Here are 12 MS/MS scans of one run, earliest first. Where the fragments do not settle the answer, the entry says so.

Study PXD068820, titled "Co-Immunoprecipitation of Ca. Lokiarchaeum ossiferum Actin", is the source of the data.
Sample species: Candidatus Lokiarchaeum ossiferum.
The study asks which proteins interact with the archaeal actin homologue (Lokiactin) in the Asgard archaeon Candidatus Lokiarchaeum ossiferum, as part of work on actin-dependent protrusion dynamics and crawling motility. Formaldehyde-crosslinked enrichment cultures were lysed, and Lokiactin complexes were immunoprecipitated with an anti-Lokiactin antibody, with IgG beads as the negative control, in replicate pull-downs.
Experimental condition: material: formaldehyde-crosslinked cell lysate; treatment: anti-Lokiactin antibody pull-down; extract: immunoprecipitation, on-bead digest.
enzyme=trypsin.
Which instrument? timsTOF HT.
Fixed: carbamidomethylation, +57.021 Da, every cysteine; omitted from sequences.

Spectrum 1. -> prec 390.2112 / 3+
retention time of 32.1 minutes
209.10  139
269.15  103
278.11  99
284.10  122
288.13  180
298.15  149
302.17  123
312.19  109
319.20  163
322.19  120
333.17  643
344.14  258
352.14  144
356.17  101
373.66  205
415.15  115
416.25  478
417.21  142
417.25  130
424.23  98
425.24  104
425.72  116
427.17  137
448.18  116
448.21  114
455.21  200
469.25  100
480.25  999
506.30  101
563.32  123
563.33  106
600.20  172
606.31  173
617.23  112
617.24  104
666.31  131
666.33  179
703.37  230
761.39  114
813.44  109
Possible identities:
1) FAHIHFPATK | 98%
Fragment ions: 302.17: y3-NH3 | 319.20: y3 | 356.17: b3 | 416.25: y4 | 425.72: b7++ | 469.25: b4 | 563.32: y5 | 606.31: b5

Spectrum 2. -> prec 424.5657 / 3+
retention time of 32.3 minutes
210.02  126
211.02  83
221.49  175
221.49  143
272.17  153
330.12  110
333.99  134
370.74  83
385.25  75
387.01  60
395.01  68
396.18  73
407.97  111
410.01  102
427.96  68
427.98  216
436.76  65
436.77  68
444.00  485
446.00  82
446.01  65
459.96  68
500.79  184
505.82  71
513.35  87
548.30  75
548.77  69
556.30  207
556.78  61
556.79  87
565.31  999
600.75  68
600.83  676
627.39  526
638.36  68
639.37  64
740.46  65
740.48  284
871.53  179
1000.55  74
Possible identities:
1) AAEEMINKLPR | 99%
Fragment ions: 272.17: y2 | 370.74: y6++ | 385.25: y3 | 500.79: y8++ | 513.35: y4 | 556.30: y9-H2O++ | 556.79: y9-NH3++ | 565.31: y9++ | 600.83: y10++ | 627.39: y5 | 740.48: y6 | 871.53: y7 | 1000.55: y8

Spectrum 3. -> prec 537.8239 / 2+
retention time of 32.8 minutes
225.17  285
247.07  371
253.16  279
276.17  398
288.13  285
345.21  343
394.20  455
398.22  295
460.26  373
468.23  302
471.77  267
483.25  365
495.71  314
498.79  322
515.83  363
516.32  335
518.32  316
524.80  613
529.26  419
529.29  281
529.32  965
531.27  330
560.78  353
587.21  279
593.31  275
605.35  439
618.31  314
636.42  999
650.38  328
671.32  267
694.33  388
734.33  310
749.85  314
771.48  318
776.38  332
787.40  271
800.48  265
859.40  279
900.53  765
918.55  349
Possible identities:
1) RLGVPIYTR | 95%
Fragment ions: 253.16: b2-NH3 | 276.17: y2 | 529.32: prec-NH3++ | 636.42: b6 | 900.53: b8 | 918.55: y8

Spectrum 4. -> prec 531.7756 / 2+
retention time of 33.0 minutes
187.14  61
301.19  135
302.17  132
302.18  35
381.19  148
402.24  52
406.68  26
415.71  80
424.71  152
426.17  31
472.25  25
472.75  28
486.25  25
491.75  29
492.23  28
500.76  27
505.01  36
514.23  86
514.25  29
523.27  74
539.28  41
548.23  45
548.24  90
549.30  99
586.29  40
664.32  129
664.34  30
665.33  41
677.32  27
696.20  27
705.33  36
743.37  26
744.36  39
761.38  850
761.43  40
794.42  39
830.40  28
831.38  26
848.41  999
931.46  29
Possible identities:
1) TLSPDFTPGK | 99%
Fragment ions: 187.14: a2 | 301.19: y3 | 302.17: b3 | 381.19: y7++ | 402.24: y4 | 415.71: y8-H2O++ | 424.71: y8++ | 472.25: y9-H2O++ | 472.75: y9-H2O++ isotope | 514.25: b5 | 523.27: prec-NH3++ | 549.30: y5 | 664.32: y6 | 743.37: y7-H2O | 744.36: b7-H2O | 761.38: y7 | 830.40: y8-H2O | 831.38: y8-NH3 | 848.41: y8

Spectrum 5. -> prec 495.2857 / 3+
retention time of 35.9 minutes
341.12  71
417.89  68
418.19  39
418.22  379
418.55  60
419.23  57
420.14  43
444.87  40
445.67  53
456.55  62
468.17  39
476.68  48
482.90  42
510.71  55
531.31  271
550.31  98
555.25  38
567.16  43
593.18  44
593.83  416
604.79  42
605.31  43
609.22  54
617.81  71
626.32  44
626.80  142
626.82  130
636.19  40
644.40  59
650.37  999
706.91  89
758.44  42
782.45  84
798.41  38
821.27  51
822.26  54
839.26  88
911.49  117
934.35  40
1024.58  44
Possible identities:
1) ALLSARPAVSEIEK | 90%
Fragment ions: 550.31: y10++ | 593.83: y11++ | 650.37: y12++ | 706.91: y13++

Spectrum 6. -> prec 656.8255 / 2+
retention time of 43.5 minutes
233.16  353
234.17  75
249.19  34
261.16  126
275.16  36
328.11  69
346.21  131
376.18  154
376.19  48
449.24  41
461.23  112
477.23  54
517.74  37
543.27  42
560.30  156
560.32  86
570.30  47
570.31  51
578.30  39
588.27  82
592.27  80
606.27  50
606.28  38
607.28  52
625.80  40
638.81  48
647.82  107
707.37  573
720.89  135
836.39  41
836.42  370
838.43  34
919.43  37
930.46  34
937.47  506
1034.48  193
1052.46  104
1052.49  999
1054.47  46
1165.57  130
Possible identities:
1) FLDTEFVDAGAK | 99%
Fragment ions: 233.16: a2 | 261.16: b2 | 346.21: y4 | 376.18: b3 | 449.24: a4 | 461.23: y5 | 477.23: b4 | 517.74: y10-H2O++ | 560.30: y6 | 588.27: b5-H2O | 606.28: b5 | 647.82: prec-H2O++ | 707.37: y7 | 836.42: y8 | 937.47: y9 | 1034.48: y10-H2O | 1052.49: y10 | 1165.57: y11

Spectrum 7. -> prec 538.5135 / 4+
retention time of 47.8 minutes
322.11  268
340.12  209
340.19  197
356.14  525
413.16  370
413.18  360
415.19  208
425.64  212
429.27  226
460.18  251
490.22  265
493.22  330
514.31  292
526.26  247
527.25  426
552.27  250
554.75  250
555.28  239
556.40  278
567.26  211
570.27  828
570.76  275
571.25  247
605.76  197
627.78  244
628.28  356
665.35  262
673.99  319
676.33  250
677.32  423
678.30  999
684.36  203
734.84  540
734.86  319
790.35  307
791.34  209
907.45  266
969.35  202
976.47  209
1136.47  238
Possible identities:
1) IPEETILTDSHHVWCWK | 90%
Fragment ions: 340.12: internal DSH | 340.19: b3 | 356.14: internal PEE | 429.27: internal TILT | 493.22: y3 | 552.27: b5-H2O | 570.27: b5 | 627.78: y9++ | 628.28: y9++ isotope | 665.35: b6-H2O | 678.30: y10++ | 734.84: y11++

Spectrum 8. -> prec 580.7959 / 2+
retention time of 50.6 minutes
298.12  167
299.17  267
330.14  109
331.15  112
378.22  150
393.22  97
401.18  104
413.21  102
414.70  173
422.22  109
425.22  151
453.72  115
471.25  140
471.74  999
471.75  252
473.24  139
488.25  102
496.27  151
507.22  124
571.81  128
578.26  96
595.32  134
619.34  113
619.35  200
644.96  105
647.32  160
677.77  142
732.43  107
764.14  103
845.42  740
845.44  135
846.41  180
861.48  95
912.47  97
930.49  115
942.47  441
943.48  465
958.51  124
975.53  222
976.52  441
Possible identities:
1) AFPSYVAFMK | 99%
Fragment ions: 414.70: y7-NH3++ | 425.22: y3 | 471.74: y8++ | 496.27: y4 | 595.32: y5 | 647.32: b6-H2O | 845.42: y7 | 942.47: y8

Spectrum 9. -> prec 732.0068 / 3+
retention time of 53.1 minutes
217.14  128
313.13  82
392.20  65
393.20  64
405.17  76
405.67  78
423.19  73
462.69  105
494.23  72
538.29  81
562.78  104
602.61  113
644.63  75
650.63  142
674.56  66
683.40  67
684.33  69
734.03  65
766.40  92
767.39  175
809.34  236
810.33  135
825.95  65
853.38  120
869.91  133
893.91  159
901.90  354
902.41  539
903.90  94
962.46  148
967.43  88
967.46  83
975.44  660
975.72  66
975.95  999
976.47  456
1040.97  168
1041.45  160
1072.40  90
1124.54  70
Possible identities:
1) LMFPVEHGVIEDWM[+15.9949]AM[+15.9949]EK | 90%
Fragment ions: 217.14: a2 | 392.20: b3 | 405.17: y6-H2O++ | 405.67: y6-H2O++ isotope | 423.19: y3 | 462.69: y7-H2O++ | 494.23: y4 | 684.33: b12++ | 809.34: y6-H2O | 853.38: y14++ | 869.91: y15-CH4SO++ | 901.90: y15++ | 902.41: y15++ isotope | 975.44: y16++ | 975.95: y16++ isotope | 1040.97: y17++

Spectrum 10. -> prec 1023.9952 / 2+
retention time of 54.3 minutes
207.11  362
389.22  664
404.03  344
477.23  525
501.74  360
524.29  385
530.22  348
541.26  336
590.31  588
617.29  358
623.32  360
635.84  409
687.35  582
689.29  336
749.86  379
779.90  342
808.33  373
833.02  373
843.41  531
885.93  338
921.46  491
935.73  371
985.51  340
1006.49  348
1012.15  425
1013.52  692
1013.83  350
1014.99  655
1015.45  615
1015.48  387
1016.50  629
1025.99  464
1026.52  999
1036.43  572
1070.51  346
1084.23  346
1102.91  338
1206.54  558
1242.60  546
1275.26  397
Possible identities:
1) GFGGVASGPEPLQEMLDSQK | 60%
2) anything else | 40%
Fragment ions: 477.23: y4 | 590.31: y5 | 1014.99: prec-H2O++ | 1015.48: prec-NH3++

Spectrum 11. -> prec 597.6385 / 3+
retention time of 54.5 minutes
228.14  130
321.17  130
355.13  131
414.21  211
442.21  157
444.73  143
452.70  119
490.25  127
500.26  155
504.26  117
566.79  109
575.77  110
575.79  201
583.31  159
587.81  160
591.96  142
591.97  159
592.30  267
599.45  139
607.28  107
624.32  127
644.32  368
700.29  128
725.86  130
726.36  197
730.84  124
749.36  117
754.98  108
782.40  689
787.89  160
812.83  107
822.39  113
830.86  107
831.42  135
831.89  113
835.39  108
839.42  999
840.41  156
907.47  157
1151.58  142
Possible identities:
1) INIYHPFTDELMGIK | 90%
Fragment ions: 228.14: b2 | 321.17: b5++ | 444.73: y8-H2O++ | 566.79: y10-H2O++ | 575.79: y10++ | 591.97: prec-NH3+++ | 607.28: b10-NH3++ | 624.32: b5-NH3 | 644.32: y11++ | 725.86: y12++ | 726.36: y12++ isotope | 782.40: y13++ | 839.42: y14++

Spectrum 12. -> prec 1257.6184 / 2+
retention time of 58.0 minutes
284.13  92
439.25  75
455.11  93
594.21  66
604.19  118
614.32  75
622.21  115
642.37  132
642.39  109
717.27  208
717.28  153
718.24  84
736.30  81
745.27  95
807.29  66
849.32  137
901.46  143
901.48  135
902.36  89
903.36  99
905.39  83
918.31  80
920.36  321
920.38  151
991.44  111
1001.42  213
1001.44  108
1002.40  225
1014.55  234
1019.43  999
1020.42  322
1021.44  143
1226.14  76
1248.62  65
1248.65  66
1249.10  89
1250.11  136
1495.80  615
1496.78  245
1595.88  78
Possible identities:
1) DM[+15.9949]EETINAVPADVVIDGSPIDLGK | 90%
Fragment ions: 284.13: internal PAD | 594.21: a5 | 604.19: b5-H2O | 622.21: b5 | 642.39: y6 | 717.28: b6-H2O | 849.32: b7 | 901.46: y9 | 902.36: b8-H2O | 903.36: b8-H2O isotope | 920.36: b8 | 991.44: a9 | 1001.42: b9-H2O | 1002.40: b9-NH3 | 1014.55: y10 | 1019.43: b9 | 1248.62: prec-H2O++ | 1249.10: prec-NH3++ | 1495.80: y15